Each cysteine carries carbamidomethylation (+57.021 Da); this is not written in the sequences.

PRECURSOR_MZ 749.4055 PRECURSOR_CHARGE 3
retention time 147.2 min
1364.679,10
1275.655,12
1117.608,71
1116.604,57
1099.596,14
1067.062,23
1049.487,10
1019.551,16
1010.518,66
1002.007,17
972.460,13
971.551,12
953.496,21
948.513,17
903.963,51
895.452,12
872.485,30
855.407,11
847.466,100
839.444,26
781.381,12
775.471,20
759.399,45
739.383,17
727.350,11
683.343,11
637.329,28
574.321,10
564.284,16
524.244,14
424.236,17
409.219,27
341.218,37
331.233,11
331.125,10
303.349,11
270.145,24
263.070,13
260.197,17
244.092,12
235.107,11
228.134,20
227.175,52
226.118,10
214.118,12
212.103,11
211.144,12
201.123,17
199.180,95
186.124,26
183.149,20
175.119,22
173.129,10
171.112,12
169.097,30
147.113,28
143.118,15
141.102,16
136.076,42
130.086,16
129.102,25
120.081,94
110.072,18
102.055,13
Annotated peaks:
Imm-E	102.055
y1-H2O+	129.102
y1-NH3+	130.086
y1+	147.113
a2+	199.180
b2+	227.175
y2+	260.197
y3+	331.233
b3+	341.218
y5+	574.321
y13++	739.383
y7+	759.399
y15++	839.444
y8+	872.485
y16-NH3++	895.452
y16++	903.963
y17++	953.496
y9+	971.551
y18-NH3++	1002.007
y18++	1010.518
y19++	1067.062
b11+	1275.655
y12+	1364.679
Best match: ILNVESILNQEVIGQNEALK plus a sodium ion in place of a proton (+21.982 Da), site not determined 90%
Measured neutral mass: 2245.195 Da

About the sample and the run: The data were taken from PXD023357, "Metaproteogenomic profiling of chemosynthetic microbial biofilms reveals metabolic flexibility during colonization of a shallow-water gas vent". Sample details: organism: microbial mat metagenome (Epsilon- and Gammaproteobacteria); material: filamentous microbial biofilm; setting: shallow-water marine gas vent, about 3 m depth; extract: total protein, Laemmli buffer and urea, in-gel trypsin digest; method: label-free nanoLC-MS/MS, C18, Q Exactive HF, data-dependent acquisition. Digest: trypsin.